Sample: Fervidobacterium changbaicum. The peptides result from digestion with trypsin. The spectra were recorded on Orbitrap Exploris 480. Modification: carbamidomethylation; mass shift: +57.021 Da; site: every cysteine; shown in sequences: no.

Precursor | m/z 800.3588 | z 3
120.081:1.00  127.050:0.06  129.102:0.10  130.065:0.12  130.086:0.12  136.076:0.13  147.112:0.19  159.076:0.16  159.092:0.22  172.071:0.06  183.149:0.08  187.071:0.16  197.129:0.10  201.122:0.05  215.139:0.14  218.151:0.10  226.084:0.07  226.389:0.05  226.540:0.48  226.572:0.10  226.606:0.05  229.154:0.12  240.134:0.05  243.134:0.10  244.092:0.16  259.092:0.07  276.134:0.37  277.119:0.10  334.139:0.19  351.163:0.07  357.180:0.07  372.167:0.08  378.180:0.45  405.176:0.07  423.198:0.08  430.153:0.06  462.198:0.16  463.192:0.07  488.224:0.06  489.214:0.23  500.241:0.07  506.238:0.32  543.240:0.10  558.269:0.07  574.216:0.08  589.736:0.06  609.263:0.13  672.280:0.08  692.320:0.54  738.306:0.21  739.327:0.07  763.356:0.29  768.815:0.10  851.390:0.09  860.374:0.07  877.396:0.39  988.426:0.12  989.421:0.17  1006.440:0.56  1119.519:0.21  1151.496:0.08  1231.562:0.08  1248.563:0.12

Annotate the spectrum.
120.081 → immonium F
1006.440 → y8
692.320 → y5
378.180 → y3
877.396 → y7
276.134 → int(FQ)
506.238 → y4
763.356 → y6
489.214 → y4-17
159.092 → immonium W
1119.519 → y9
738.306 → b6
147.112 → y1
334.139 → b3
989.421 → y8-17
244.092 → int(NE)
187.071 → b2
462.198 → b4
159.076 → a2
215.139 → int(EI-28)
609.263 → b5
130.086 → y1-17
988.426 → y8-18
1248.563 → y10
243.134 → int(EI)
277.119 → int(FE)
218.151 → y2
129.102 → y1-18
851.390 → b7
372.167 → int(NAW)
1151.496 → b10
423.198 → int(FQF)
259.092 → int(EE)
860.374 → y7-17
405.176 → int(QFE)
488.224 → y4-18
172.071 → int(GN)
430.153 → int(GNEE)
201.122 → y2-17

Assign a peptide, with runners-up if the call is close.
DAFQFEIGNEEIENAWQCAK
Posterior probability: 99%
Other contenders: -

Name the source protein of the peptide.
YicC family protein (CBS1_07355, A0ABX5QST6), residues 113 to 132.

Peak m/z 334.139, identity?
m/z 334.139 is identified as b3, representing the first 3 residues (DAF), charge 1+.

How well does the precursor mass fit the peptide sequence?
+0.4 ppm, based on a calculated m/z of 800.3585.

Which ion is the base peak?
Peak at m/z 120.081, assigned immonium F: the immonium ion of phenylalanine.